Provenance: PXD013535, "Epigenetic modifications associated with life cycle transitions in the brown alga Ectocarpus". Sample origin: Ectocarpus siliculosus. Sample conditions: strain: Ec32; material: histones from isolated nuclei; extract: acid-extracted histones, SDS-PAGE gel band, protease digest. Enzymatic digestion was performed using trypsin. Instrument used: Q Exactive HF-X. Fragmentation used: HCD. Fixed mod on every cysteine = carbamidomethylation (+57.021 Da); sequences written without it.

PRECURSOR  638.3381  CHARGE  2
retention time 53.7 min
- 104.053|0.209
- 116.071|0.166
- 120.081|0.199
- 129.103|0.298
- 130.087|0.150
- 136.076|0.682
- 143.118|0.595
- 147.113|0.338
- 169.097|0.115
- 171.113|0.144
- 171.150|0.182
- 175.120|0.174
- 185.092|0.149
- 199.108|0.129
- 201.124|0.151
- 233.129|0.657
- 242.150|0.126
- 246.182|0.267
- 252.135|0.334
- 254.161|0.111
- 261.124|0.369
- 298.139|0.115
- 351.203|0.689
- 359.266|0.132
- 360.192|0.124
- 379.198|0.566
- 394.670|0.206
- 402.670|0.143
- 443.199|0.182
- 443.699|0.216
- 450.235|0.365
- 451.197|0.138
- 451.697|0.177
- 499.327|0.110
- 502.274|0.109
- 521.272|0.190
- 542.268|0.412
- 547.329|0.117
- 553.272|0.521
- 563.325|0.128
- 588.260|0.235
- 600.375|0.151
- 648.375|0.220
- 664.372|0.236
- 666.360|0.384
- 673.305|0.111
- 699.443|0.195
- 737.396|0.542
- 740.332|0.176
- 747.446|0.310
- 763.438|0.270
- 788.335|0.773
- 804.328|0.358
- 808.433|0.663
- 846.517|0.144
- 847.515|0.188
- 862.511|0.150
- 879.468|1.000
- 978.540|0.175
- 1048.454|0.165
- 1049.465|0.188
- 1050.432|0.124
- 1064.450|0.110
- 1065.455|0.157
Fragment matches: 175.12 (y1+), 553.27 (y5+), 666.36 (y6+), 737.40 (y7+), 808.43 (y8+), 879.47 (y9+), 978.54 (y10+), 298.14 (b3+), 360.19 (y7-H2O++), 379.20 (b4-H2O+), 450.24 (b5-H2O+), 521.27 (b6-H2O+), 199.11 (a2+), 242.15 (AVA internal), 136.08 (imm. Y)
Top candidate: EPAVAAAIGYTGR [0.99]
Calculated monoisotopic mass: 1274.6619 Da
Matched intensity: 33%
Source protein: Acyl-coenzyme A thioesterase THEM4 (Esi_0041_0043, D8LMS8)
Location: 95-107
Species: Ectocarpus siliculosus
Order taken from the database: E1-A3, G9-G12
Further peaks fit a co-eluting peptide: RPSSNMDPYVVTGM(ox)IVK, 3+, precursor 637.32. Ions: 147.11 (y1+), 246.18 (y2+), 254.16 (b2+), 359.27 (y3+), 542.27 (b5+), 563.33 (y5+), 664.37 (y6+), 673.31 (b6+), 763.44 (y7+), 788.34 (b7+), 862.51 (y8+), 1048.45 (b9+)